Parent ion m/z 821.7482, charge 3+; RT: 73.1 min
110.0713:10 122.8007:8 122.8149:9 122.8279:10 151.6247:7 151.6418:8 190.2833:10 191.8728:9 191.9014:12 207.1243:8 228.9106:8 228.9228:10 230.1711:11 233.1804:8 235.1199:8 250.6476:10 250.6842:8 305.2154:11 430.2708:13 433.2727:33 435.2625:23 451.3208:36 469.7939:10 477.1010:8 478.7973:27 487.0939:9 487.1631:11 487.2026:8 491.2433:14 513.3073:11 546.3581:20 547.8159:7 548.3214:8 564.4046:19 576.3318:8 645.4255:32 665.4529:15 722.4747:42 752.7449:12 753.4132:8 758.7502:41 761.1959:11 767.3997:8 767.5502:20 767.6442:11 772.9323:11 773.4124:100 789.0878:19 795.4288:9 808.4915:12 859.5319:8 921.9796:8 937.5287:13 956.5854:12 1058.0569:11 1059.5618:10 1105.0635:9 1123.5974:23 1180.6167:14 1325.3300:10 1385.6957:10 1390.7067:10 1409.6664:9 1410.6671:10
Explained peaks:
| m/z | ion |
|---|---|
| 722.4747 | y4 |
| 451.3208 | y1 |
| 433.2727 | b1 |
| 645.4255 | b3 |
| 478.7973 | y6++ |
| 1123.5974 | b7 |
| 546.3581 | b2 |
| 789.0878 | precursor-H3PO4+++ |
| 564.4046 | y2 |
| 665.4529 | y3 |
| 1180.6167 | b8 |
| 430.2708 | y5++ |
| 937.5287 | b5 |
| 956.5854 | y6 |
| 808.4915 | b4 |
| 305.2154 | whole tag |
| 513.3073 | y7-H3PO4++ |
| 1410.6671 | b10-H3PO4 13C |
| 110.0713 | imm. H |
| 469.7939 | y6-H2O++ |
| 1409.6664 | b10-H3PO4 |
| 859.5319 | y5 |
| 235.1199 | PH internal |
| 207.1243 | PH-CO internal |
Best hit: [TMTpro]-QLVYEADGC[Carbamidomethyl]S[Phospho]PHGTLK[TMTpro]
Chance of being right: 99%
Mods: a TMTpro tag on the N-terminus, carbamidomethylation on C9, phosphorylation on S10 and a TMTpro tag on K16
Chemical formula: C92[13C]14H170N23[15N]4O35PS
Theoretical neutral mass: 2462.2162 Da
Mass error: +2.7 ppm
Explained intensity: 44%
Source protein: IQ motif and SEC7 domain-containing protein 2 (Iqsec2, Q5DU25)
Position in protein: 608-623
Organism: Mus musculus
Neutral mass: 2462.223 Da

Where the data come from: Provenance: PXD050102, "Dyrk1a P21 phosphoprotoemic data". Sample source (organism): Mus musculus. Digestion of the proteins employed trypsin. MS/MS on Orbitrap Fusion, fragmentation by HCD.